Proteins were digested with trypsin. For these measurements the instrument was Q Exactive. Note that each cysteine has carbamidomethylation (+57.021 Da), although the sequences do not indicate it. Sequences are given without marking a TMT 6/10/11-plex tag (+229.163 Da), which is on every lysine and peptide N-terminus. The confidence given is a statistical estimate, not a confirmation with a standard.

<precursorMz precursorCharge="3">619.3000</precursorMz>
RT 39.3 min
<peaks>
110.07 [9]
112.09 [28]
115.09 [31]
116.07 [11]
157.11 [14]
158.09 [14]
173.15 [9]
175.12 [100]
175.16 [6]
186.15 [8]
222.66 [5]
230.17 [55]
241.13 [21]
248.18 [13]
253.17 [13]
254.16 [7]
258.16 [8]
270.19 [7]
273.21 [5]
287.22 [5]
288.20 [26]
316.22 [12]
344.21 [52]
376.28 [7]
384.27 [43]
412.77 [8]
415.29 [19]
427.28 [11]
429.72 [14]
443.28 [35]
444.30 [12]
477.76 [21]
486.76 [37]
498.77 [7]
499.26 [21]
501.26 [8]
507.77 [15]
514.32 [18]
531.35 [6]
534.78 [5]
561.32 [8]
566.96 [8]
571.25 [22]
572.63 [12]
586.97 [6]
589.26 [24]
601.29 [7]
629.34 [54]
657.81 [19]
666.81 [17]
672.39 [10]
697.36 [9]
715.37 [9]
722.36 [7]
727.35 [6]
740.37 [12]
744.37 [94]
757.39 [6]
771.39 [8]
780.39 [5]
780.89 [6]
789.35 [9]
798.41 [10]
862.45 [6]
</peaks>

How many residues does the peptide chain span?
It has 13 residues.

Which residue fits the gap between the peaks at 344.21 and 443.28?
The spacing comes out at 99.07. That corresponds to valine (V), residue mass 99.07.

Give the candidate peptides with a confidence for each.
NVADDTRS[+79.9663]EDLRR
Conf.: 90%
Alternatives: NVADDT[+79.9663]RSEDLRR (10%)

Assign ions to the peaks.
* 175.12 = y1 +R
* 444.30 = y3 +LR
* 222.66 = y3^2
* 344.21 = b1 +N
* 443.28 = b2 +V
* 514.32 = b3 +A
* 629.34 = b4 +D
* 744.37 = b5 +D
* 501.26 = b7^2 +TR
* 157.11 = y1-18
* 158.09 = y1-17
* 427.28 = y3-17
* 757.39 = y6-98
* 507.77 = y8-98^2
* 727.35 = b5-17
* 657.81 = b10-98^2
* 316.22 = a1
* 415.29 = a2
* 258.16 = internal-TR
* 270.19 = internal-LR
* 112.09 = R-17 immonium
* 230.17 = cleaved tag

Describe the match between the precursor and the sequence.
Error in ppm: -0.3 (calculated m/z 619.3002).